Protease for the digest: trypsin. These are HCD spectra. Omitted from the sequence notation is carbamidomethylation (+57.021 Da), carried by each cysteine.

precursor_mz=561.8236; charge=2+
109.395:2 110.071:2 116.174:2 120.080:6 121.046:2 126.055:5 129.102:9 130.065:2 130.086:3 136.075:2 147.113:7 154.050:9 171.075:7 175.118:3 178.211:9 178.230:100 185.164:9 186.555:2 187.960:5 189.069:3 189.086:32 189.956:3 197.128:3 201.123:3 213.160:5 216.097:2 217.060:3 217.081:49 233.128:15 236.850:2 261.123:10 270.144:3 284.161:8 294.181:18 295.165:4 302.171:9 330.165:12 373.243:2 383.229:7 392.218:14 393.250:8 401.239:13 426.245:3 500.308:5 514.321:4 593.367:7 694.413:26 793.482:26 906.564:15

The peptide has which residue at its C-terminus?
K, lysine.

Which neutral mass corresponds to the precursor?
1121.633 Da [(m/z − 1.00728) × 2].

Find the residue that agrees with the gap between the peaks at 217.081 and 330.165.
Here the gap is 113.084, a match for leucine or isoleucine (L/I) with its residue mass of 113.084.

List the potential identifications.
SEIVTSLVFK
Confidence: very high

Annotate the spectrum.
147.113 y1; 294.181 y2; 393.250 y3; 593.367 y5; 694.413 y6; 793.482 y7; 906.564 y8; 217.081 b2; 330.165 b3; 129.102 y1-H2O; 130.086 y1-NH3; 189.086 a2; 302.171 a3; 185.164 int IV-CO; 201.123 int VT; 213.160 int IV; 401.239 int IVTS; 120.080 F immonium

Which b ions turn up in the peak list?
b2 and b3.

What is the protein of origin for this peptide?
Myrosinase-binding protein 2 (MBP2, Q9M5W9), residues 432 to 441; the same sequence is also encoded elsewhere (other genes: 4).

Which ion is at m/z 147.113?
mz=147.113; ion=y1; description=the last residue (K), charge 1+